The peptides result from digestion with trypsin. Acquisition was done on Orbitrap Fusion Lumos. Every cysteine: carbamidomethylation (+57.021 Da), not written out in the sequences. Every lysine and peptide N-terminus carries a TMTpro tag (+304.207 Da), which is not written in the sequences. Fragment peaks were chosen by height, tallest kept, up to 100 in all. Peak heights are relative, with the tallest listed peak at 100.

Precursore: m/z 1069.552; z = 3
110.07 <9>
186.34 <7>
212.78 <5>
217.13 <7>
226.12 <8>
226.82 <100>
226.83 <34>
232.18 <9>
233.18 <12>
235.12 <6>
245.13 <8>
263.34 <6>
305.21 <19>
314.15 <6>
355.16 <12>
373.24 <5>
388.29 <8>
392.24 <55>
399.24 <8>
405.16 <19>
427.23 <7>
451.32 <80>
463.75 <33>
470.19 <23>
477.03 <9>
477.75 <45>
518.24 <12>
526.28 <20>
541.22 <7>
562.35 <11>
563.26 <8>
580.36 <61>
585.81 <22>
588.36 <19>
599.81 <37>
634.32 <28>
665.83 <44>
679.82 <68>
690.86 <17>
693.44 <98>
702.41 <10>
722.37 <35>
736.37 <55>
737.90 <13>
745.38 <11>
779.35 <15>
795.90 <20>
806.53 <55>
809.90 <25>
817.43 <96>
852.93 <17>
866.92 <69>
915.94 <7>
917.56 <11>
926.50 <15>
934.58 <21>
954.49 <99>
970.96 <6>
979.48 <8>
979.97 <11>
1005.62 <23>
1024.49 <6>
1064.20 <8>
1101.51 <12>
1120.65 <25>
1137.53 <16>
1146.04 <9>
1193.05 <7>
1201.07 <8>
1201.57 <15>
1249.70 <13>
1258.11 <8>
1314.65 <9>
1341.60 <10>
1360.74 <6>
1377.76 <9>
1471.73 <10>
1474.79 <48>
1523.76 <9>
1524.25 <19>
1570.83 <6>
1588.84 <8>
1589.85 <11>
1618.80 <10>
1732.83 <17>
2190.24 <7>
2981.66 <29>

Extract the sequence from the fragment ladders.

Precursor at m/z 1069.552 and 3+, hence neutral mass 3205.634 Da.

y ladder, starting at 19.018 for water plus a proton, read from the C-terminus:
y1 451.32: +432.30 = K(+304.21)
y2 580.36: +129.04 = E
y3 693.44: +113.08 = L/I
y4 806.53: +113.09 = L/I
y5 934.58: +128.05 = Q
y6 1005.62: +71.04 = A
y7 1120.65: +115.03 = D
y8 1249.70: +129.05 = E
y9 1377.76: +128.06 = Q
y11 1588.84: +211.08 = a gap that could be N + P
What is left from the last y ion to MH+: 1617.80 = an open gap

b series read N-terminus first; origin at a proton (1.007):
b1 392.24: +391.23 = S with the terminal +304.21
b3 588.36: +196.12 = a gap that could be P + V
b4 702.41: +114.05 = N
b5 817.43: +115.02 = D
b6 954.49: +137.06 = H
b? 1471.73: +517.24 = an open gap
b? 1618.80: +147.07 = F
b? 1732.83: +114.03 = N

The complement of y 1377.76 lies 97.06 from b 1732.83: P

Together the steps give S{196.12}NDH{517.24}FNPQEDAQLLEK, with each open stretch written as its mass. Leu and Ile weigh the same, so both are written L.

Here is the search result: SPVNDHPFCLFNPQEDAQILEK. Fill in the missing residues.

196.12 Da is PV, whose residues add up to 196.121.
517.24 Da is PFC(+57.02)L, whose residues add up to 517.236.
Total: 3205.636 Da calculated, 3205.634 Da from the precursor.

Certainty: firm
Identified fragments: 110.07 (imm H), 217.13 (internal-PF-CO), 226.12 (internal-PQ), 235.12 (internal-HP), 245.13 (internal-PF), 305.21 (cleaved tag), 355.16 (internal-PQE), 392.24 (b1), 405.16 (internal-PFC), 451.32 (y1), 470.19 (internal-PQED), 477.75 (b6^2), 518.24 (internal-PFCL), 526.28 (b7^2), 541.22 (internal-PQEDA), 562.35 (y2-H2O), 563.26 (internal-PVNDH), 580.36 (y2), 588.36 (b3), 599.81 (b8^2), 679.82 (b9^2), 693.44 (y3), 702.41 (b4), 736.37 (b10^2), 737.90 (y10^2), 779.35 (internal-PFCLFN), 806.53 (y4), 809.90 (b11^2), 817.43 (b5), 866.92 (b12^2), 917.56 (y5-NH3), 926.50 (a6), 934.58 (y5), 954.49 (b6), 970.96 (b14-NH3^2), 979.48 (b14^2), 979.97 (b14^2 isotope), 1005.62 (y6), 1101.51 (b16^2), 1120.65 (y7), 1201.07 (b18^2), 1201.57 (b18^2 isotope), 1249.70 (y8), 1341.60 (b9-NH3), 1377.76 (y9), 1471.73 (b10), 1474.79 (y10), 1570.83 (y11-H2O), 1588.84 (y11), 1589.85 (y11 isotope), 1618.80 (b11), 1732.83 (b12)